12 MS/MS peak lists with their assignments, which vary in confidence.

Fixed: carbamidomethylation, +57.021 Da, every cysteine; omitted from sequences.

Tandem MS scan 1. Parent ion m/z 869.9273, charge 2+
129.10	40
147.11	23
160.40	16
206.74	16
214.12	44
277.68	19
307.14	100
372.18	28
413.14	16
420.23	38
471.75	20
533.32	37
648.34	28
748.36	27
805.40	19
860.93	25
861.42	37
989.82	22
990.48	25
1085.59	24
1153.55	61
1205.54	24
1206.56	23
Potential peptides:
* VNENKYENVDLLCK isolated at M+1 (almost certain)
Modifications: only the fixed ones | Elemental formula: C74H120N20O26S
Ion assignments: 147.11: y1 +K; 307.14: y2 +C; 420.23: y3 +L; 533.32: y4 +L; 648.34: y5 +D; 990.48: y8 +ENV; 1153.55: y9 +Y; 214.12: b2 +VN; 748.36: b6; 1205.54: b10; 129.10: y1-H2O; 1206.56: b10+i

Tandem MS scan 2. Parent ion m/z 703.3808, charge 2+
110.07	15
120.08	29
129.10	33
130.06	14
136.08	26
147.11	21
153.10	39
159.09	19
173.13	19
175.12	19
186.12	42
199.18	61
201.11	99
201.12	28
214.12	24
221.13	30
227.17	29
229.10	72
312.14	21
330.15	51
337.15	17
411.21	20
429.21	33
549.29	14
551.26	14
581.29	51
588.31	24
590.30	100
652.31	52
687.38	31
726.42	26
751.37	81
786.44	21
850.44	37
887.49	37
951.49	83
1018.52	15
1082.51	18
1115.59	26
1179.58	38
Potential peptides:
* LLPMTVVTM[Oxidation]ASAR (almost certain)
Modifications: oxidation on M9 | Elemental formula: C60H108N16O18S2 | Mass error: +0.1 ppm
Ion assignments: 175.12: y1 +R; 551.26: y5; 652.31: y6 +T; 751.37: y7 +V; 850.44: y8 +V; 951.49: y9 +T; 1179.58: y11 +PM; 590.30: y11^2; 227.17: b2 +LL; 588.31: y6-CH4SO; 687.38: y7-CH4SO; 786.44: y8-CH4SO; 887.49: y9-CH4SO; 1018.52: y10-CH4SO; 1115.59: y11-CH4SO; 581.29: y11-H2O^2; 199.18: a2; 173.13: internal TV-CO; 201.11: internal PM-CO; 201.12: internal TV; 229.10: internal PM; 312.14: internal PMT-H2O; 330.15: internal PMT; 429.21: internal PMTV

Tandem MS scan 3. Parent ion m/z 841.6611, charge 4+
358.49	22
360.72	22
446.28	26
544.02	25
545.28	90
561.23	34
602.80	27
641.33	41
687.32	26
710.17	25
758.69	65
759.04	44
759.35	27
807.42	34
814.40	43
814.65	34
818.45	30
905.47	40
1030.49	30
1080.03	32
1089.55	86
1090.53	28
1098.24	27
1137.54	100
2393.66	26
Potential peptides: unknown

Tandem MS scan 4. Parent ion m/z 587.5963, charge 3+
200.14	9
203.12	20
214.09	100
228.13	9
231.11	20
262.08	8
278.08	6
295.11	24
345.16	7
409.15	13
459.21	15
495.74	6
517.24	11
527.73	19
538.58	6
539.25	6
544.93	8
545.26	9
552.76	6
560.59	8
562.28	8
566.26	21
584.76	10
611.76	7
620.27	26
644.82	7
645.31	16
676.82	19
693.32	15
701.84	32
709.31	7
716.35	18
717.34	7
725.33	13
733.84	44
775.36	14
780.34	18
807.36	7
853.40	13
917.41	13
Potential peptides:
* FM[Oxidation]NLANHHAM[Oxidation]WNSR (almost certain)
Modifications: oxidation on M2 and oxidation on M10 | Elemental formula: C75H109N25O21S2 | Mass error: -0.0 ppm
Ion assignments: 562.28: y4; 709.31: y5 +M[Oxidation]; 780.34: y6 +A; 917.41: y7 +H; 459.21: y7^2; 527.73: y8^2 +H; 584.76: y9^2 +N; 620.27: y10^2 +A; 676.82: y11^2 +L; 733.84: y12^2 +N; 807.36: y13^2 +M[Oxidation]; 538.58: y13^3; 295.11: b2 +FM[Oxidation]; 409.15: b3 +N; 645.31: y5-CH4SO; 716.35: y6-CH4SO; 853.40: y7-CH4SO; 495.74: y8-CH4SO^2; 552.76: y9-CH4SO^2; 611.76: y10-NH3^2; 644.82: y11-CH4SO^2; 701.84: y12-CH4SO^2; 725.33: y12-NH3^2; 775.36: y13-CH4SO^2; 231.11: b2-CH4SO; 345.16: b3-CH4SO; 566.26: precursor-CH4SO^3; 200.14: internal NL-CO; 228.13: internal NL; 262.08: internal M[Oxidation]N

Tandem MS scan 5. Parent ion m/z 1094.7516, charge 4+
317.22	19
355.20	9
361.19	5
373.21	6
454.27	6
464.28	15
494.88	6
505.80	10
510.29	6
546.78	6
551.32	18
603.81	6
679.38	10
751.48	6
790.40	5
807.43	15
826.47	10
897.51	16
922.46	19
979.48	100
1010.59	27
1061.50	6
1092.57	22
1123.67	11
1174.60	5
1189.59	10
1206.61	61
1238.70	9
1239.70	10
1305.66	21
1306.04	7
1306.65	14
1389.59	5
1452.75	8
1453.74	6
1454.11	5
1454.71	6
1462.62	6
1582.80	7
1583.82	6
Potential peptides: no peptide assigned

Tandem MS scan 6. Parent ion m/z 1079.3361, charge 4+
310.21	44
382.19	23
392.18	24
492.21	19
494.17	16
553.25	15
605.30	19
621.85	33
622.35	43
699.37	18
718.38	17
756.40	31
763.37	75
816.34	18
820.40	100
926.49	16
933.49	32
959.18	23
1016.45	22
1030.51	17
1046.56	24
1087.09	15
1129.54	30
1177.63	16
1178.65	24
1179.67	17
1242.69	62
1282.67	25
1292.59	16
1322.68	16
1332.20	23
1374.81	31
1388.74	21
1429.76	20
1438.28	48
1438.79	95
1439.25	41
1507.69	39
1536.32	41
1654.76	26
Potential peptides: none found

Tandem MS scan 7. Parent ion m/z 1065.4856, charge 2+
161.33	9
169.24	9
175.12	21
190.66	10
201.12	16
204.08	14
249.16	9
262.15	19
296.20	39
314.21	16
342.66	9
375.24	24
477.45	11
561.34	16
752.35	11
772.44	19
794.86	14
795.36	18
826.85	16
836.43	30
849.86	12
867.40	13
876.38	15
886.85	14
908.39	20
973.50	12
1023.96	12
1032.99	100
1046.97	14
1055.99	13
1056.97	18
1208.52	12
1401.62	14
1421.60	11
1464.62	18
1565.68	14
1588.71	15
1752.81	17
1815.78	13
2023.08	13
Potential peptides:
* LSIYSTSDCEHGM[Oxidation]ASVISR isolated at M+1 (almost certain)
Modifications: oxidation on M13 | Elemental formula: C87H141N25O33S2
Ion assignments: 175.12: y1 +R; 262.15: y2 +S; 375.24: y3 +I; 561.34: y5 +SV; 836.43: y8 +GM[Oxidation]A; 973.50: y9 +H; 1464.62: y13; 1565.68: y14 +T; 826.85: y15^2 +S; 1815.78: y16 +Y; 908.39: y16^2; 201.12: b2 +LS; 314.21: b3 +I; 867.40: b8; 772.44: y8-CH4SO; 1588.71: y15-CH4SO; 794.86: y15-CH4SO^2; 876.38: y16-CH4SO^2; 296.20: b3-H2O; 1032.99: precursor-CH4SO^2; 1055.99: precursor-H2O^2; 795.36: y15-CH4SO^2+i

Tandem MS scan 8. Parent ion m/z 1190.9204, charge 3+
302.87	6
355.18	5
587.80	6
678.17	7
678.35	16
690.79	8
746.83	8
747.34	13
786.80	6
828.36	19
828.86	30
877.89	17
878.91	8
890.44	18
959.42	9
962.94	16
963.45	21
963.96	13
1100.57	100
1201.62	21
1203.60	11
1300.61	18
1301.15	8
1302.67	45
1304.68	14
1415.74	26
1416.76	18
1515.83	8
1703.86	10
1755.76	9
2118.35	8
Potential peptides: no reliable match

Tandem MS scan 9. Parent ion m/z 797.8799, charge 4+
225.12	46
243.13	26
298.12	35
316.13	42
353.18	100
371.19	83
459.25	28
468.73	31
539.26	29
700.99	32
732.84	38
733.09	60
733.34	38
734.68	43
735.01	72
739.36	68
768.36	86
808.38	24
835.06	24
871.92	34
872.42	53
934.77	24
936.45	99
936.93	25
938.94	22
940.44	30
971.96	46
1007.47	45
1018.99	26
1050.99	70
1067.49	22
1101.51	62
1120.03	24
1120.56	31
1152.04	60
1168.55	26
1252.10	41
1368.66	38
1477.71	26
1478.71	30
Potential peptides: unidentified

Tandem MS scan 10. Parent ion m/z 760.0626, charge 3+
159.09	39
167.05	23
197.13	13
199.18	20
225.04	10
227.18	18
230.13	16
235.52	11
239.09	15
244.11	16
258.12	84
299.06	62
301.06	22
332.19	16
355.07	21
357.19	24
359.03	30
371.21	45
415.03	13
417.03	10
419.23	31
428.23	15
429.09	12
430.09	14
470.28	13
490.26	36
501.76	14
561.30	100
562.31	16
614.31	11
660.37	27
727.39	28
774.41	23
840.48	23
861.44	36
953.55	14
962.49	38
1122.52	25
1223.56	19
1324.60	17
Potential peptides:
* WAIIGWLLTTCTSNVAASNAK isolated at M+1 (almost certain)
Modifications: only the fixed ones | Elemental formula: C102H161N27O30S
Ion assignments: 332.19: y3 +NAK; 419.23: y4 +S; 490.26: y5 +A; 561.30: y6 +A; 660.37: y7 +V; 774.41: y8 +N; 861.44: y9 +S; 962.49: y10 +T; 1122.52: y11 +C; 1223.56: y12 +T; 1324.60: y13 +T; 258.12: b2 +WA; 371.21: b3 +I; 727.39: b6 +IGW; 840.48: b7 +L; 953.55: b8 +L; 230.13: a2; 199.18: internal II-CO; 227.18: internal II; 244.11: internal GW; 357.19: internal IGW; 470.28: internal IIGW; 159.09: Imm-W; 562.31: y6+i

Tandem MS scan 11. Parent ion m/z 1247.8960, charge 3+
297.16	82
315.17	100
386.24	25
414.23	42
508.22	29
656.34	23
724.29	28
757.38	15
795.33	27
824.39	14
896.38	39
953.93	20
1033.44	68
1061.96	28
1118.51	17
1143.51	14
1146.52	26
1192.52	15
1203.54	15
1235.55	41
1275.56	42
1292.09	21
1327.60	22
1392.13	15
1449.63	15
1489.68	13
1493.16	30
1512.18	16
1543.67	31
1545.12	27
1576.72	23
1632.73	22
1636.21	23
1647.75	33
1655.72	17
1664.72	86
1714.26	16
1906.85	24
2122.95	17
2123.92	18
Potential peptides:
* VSQVGGQTSDEALSM[Oxidation]LSEGSDASTIEIHTASESCNK (almost certain)
Modifications: oxidation on M15 | Elemental formula: C149H245N43O65S2 | Mass error: +0.9 ppm
Ion assignments: 508.22: y4; 724.29: y6 +SE; 795.33: y7 +A; 896.38: y8 +T; 1033.44: y9 +H; 1146.52: y10 +I; 1275.56: y11 +E; 1576.72: y14 +STI; 824.39: y15^2 +A; 1906.85: y18 +GSD; 953.93: y18^2; 1061.96: y20^2 +SE; 1118.51: y21^2 +L; 1235.55: y23^2 +SM[Oxidation]; 1292.09: y24^2 +L; 1327.60: y25^2 +A; 1392.13: y26^2 +E; 1449.63: y27^2 +D; 1493.16: y28^2 +S; 1543.67: y29^2 +T; 1636.21: y31^2 +GQ; 1664.72: y32^2 +G; 1714.26: y33^2 +V; 315.17: b3 +VSQ; 414.23: b4 +V; 656.34: b7 +GGQ; 757.38: b8 +T; 1203.54: y23-CH4SO^2; 1632.73: y32-CH4SO^2; 1655.72: y32-H2O^2; 297.16: b3-H2O; 386.24: a4

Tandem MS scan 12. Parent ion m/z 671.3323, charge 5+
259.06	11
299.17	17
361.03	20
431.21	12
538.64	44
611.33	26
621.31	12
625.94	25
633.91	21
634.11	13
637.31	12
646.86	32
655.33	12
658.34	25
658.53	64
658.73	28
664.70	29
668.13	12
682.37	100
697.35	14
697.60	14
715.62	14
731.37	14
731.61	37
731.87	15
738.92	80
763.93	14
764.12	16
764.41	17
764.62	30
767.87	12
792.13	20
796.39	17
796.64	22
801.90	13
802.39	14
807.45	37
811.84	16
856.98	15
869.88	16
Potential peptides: unassigned

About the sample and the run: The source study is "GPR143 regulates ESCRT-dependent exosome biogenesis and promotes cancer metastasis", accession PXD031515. The sample derives from Homo sapiens. MS instrument: Q Exactive.